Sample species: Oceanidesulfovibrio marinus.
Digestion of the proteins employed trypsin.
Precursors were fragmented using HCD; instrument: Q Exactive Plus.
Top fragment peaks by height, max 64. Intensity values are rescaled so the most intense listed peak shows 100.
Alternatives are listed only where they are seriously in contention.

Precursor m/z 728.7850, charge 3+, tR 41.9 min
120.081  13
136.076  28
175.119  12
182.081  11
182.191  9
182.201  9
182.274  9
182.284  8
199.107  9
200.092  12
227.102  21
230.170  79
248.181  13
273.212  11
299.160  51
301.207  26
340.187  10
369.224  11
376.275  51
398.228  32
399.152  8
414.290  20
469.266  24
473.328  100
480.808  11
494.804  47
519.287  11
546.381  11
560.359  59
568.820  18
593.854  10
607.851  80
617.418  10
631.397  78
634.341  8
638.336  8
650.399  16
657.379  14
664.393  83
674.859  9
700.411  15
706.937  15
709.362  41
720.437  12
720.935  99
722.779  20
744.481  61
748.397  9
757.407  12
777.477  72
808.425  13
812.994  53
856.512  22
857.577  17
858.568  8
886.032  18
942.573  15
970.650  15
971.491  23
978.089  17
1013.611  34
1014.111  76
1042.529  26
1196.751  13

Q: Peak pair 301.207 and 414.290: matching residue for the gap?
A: The residue matching the gap of 113.083 is leucine or isoleucine (L/I), residue mass 113.084.

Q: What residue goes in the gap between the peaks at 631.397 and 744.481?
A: The spacing comes out at 113.084. That corresponds to leucine or isoleucine (L/I), residue mass 113.084.

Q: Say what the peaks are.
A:
y1 +K[TMT6plex] 376.28
y2 +P 473.33
y3 +S 560.36
y4 +A 631.40
y5 +I 744.48
y7 +LI 970.65
y9 +PE 1196.75
y12^2 +GC[Carbamidomethyl]K[TMT6plex] 886.03
y13^2 +L 942.57
b1 +[TMT6plex]-A 301.21
b2 +L 414.29
b5^2 +GC[Carbamidomethyl]K[TMT6plex] 494.80
b7^2 +PE 607.85
b8^2 +L 664.39
b9^2 +I 720.94
b10^2 +I 777.48
b11^2 +A 812.99
b12^2 +S 856.51
a1 273.21
p-H2O^3 722.78
int(PE-CO) 199.11
int(PE) 227.10
int(PEL) 340.19
whole tag 230.17

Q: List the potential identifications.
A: [TMT6plex]-ALGC[Carbamidomethyl]K[TMT6plex]PELIIASPK[TMT6plex]
Reliability: very strong

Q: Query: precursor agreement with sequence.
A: Compared with the calculated m/z (728.7846), the error amounts to +0.5 ppm.

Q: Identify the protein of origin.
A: Histidine phosphatase family protein (DQK91_11975, A0A6P1ZIA5), residues 99 to 112.

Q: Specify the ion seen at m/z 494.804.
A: It is b5^2 at m/z 494.804: the first 5 residues (ALGCK), charge 2+.